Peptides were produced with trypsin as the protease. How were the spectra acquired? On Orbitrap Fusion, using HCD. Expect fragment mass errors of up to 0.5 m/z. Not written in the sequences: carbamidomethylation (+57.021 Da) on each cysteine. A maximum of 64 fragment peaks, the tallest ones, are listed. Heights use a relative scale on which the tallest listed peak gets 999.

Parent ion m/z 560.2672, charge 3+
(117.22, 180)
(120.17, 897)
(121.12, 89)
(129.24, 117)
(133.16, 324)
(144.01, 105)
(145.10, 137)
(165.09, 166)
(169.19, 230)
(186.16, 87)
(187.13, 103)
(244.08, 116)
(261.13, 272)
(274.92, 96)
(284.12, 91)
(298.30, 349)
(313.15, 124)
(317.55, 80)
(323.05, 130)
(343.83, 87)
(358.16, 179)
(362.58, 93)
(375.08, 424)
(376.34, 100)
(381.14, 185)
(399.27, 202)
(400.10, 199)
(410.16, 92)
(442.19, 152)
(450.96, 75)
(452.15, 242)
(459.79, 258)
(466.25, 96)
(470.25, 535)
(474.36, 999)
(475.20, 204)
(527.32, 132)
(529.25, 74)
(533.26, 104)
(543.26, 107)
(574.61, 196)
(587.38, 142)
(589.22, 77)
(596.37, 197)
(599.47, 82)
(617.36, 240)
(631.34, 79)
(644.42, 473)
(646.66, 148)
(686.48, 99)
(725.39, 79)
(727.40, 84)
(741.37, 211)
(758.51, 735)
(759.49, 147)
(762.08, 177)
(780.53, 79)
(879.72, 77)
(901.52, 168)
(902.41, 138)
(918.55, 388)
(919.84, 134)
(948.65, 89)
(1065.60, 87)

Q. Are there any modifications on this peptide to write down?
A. Nope.

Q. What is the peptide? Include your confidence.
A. GSPAETAFCNGLVNNK
Match probability: 99%

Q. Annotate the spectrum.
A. a2 at 117.22 | Imm-F at 120.17 | b2 at 145.10 | y2 at 261.13 | b4 at 313.15 | y3 at 375.08 | b8²⁺ at 381.14 | b5 at 442.19 | y8-H2O²⁺ at 450.96 | y8²⁺ at 459.79 | y4 at 474.36 | y4 13C at 475.20 | y9²⁺ at 533.26 | b6 at 543.26 | y5 at 587.38 | b7-H2O at 596.37 | y6 at 644.42 | y7 at 758.51 | y7 13C at 759.49 | y8-NH3 at 901.52 | y8 at 918.55 | y9 at 1065.60

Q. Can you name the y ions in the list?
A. y2, y3, y4, y5, y6, y7, y8 and y9.

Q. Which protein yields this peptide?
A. 5,6,7,8-tetrahydromethanopterin hydro-lyase (Mchl_2169, B7KXE2), residues 31 to 46.